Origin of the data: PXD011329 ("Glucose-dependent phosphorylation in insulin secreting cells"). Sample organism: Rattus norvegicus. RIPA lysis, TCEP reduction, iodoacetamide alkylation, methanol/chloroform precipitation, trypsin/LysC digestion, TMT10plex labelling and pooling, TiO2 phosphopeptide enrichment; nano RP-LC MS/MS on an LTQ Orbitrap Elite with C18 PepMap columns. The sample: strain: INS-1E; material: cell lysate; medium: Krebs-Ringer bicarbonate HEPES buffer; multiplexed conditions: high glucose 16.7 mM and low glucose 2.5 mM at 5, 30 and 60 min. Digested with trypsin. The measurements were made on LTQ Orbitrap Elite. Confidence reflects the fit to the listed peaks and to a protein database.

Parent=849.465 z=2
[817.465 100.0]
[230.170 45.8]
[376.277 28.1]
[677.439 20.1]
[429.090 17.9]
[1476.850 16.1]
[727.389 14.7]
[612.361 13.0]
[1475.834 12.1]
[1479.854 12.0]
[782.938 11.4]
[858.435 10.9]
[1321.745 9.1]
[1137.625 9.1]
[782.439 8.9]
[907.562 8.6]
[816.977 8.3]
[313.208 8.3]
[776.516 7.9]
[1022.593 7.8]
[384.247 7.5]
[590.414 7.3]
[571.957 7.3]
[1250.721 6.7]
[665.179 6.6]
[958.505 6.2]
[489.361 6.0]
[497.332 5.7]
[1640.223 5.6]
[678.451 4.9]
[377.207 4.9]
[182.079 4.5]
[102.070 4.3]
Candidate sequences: {"(tmt)-M(ox)ALDDMVSTLK(tmt)": "99%"}
Intensity explained: 37%; Backbone bonds with an ion: 10 of 10; Precursor neutral mass: 1696.915 Da
Matched peaks: 376.277 y1 | 377.207 b1 | 384.247 b2-CH4SO | 489.361 y2 | 497.332 b3-CH4SO | 590.414 y3 | 612.361 b4-CH4SO | 677.439 y4 | 727.389 b5-CH4SO | 776.516 y5 | 858.435 b6-CH4SO | 907.562 y6 | 1022.593 y7 | 1137.625 y8 | 1250.721 y9 | 1321.745 y10